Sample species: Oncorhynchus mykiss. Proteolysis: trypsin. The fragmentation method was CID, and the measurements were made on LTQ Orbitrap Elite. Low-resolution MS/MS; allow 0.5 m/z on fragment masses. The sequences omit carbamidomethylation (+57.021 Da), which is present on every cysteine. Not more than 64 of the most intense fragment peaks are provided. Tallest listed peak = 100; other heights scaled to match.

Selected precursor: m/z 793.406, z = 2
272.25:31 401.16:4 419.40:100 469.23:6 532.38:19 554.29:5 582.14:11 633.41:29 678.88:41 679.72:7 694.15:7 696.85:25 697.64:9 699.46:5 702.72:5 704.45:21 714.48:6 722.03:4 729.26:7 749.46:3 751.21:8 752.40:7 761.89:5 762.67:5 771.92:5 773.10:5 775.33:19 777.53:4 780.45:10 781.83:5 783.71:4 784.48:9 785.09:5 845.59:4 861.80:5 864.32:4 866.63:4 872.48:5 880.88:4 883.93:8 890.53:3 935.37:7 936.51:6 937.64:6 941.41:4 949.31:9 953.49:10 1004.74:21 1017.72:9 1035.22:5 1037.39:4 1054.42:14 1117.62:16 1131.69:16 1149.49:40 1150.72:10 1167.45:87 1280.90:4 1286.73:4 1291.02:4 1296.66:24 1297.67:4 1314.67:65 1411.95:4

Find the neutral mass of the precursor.
First m/z − 1.00728, then × 2: 1584.797 Da.

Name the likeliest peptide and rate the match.
SAFYINDAATLFPR
Confidence: probable, 85%
Alternative assignments: SAFYINDAATIFPR, outside chance, 10%
Mass alone cannot separate the I and L versions.

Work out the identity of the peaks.
y2 (272.25) | y3 (419.40) | b4 (469.23) | y4 (532.38) | a5 (554.29) | b5 (582.14) | y5 (633.41) | y6 (704.45) | y12^2+ (714.48) | y7 (775.33) | precursor-H2O^2+ (784.48) | y8-H2O (872.48) | y8 (890.53) | b9-H2O (935.37) | b9 (953.49) | y9 (1004.74) | b10-NH3 (1037.39) | b10 (1054.42) | y10 (1117.62) | b11 (1167.45) | a12 (1286.73) | b12-H2O (1296.66) | b12 (1314.67)